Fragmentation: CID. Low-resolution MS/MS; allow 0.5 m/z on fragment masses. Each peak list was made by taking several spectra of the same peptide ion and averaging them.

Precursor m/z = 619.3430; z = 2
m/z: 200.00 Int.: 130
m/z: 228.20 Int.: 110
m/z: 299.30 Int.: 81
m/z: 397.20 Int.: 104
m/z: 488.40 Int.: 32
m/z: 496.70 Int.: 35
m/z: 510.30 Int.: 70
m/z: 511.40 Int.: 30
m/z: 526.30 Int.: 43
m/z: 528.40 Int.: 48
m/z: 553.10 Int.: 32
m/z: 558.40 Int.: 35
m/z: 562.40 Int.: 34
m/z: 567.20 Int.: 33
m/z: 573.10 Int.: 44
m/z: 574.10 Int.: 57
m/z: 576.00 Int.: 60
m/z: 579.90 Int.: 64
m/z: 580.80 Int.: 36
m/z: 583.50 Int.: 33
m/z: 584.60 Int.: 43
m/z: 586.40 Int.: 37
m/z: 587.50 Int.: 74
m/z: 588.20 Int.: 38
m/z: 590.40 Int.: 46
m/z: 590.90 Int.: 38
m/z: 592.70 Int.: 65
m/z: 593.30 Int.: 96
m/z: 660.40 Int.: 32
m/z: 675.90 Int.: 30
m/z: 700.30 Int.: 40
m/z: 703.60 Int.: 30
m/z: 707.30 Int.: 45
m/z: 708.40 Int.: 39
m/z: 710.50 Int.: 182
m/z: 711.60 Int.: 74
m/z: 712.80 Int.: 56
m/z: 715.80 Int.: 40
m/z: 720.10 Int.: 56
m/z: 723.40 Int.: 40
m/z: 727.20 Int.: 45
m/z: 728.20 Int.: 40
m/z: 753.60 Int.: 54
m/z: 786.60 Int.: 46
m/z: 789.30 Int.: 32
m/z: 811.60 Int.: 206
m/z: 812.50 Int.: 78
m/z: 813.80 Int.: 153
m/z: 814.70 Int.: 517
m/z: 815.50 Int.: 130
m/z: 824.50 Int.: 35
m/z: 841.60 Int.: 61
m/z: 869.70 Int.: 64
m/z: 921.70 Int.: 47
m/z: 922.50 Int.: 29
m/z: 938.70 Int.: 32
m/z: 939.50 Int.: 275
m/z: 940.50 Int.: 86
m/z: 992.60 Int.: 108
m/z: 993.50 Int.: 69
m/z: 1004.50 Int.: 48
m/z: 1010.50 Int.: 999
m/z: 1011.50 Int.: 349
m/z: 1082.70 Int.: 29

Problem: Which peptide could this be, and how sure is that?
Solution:
1) NIAQTSLLYSK - 99%

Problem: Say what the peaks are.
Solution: {"1010.50": "y9", "1011.50": "y9 iso1", "939.50": "y8", "811.60": "y7", "710.50": "y6", "200.00": "a2", "228.20": "b2", "992.60": "y9-H2O", "397.20": "y3", "940.50": "y8 iso1", "299.30": "b3", "812.50": "y7 iso1", "711.60": "y6 iso1", "841.60": "b8", "1004.50": "b9", "528.40": "b5", "921.70": "y8-H2O", "824.50": "b8-NH3"}

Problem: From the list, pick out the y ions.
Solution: y3, y6, y7, y8 and y9.

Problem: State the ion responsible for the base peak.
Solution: Assignment for m/z 1010.50: y9, i.e. the last 9 residues (AQTSLLYSK), charge 1+.

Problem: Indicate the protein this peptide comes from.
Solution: COP9 signalosome complex subunit 1 (csn1, O94308), residues 378 to 388.